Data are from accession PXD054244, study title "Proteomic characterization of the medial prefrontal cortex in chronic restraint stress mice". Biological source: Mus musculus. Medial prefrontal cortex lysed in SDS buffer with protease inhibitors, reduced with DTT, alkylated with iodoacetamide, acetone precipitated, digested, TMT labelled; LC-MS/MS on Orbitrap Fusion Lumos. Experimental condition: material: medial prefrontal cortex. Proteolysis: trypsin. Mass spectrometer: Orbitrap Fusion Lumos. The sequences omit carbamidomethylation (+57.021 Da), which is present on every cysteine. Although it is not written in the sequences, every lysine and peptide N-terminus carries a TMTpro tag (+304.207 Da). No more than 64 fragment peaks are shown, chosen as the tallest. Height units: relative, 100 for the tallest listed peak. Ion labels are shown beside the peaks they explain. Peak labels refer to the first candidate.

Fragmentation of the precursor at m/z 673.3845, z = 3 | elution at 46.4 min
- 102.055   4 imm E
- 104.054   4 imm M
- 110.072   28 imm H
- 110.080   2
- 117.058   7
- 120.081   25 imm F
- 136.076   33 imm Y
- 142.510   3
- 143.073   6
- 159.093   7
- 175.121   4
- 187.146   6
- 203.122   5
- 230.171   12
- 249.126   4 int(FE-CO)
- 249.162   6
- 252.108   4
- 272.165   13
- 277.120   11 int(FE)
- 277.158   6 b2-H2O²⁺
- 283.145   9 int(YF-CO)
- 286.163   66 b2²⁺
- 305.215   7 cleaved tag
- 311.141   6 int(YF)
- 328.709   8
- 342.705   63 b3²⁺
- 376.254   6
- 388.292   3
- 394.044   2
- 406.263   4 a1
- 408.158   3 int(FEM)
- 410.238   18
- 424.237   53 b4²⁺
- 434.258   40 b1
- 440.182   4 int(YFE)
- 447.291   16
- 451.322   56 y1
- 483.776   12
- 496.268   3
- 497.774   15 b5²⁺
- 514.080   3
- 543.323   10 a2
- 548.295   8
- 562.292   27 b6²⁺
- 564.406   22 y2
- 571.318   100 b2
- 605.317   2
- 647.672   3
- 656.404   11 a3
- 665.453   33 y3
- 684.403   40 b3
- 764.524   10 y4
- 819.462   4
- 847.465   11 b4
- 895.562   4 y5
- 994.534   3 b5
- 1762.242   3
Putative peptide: EHLYFEMVTIK (confidence 99%)
Modifications: only the fixed ones
Formula: C82[13C]14H150N16[15N]4O24S
Calculated mass: 2017.1204 Da
Mass error: +5.6 ppm
Share of listed intensity explained: 81%
Cleavages seen: 10 of 10
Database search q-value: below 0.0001
Source protein: BOS complex subunit NOMO1 (Nomo1, Q6GQT9)
Taxon: Mus musculus
Order taken from the database: none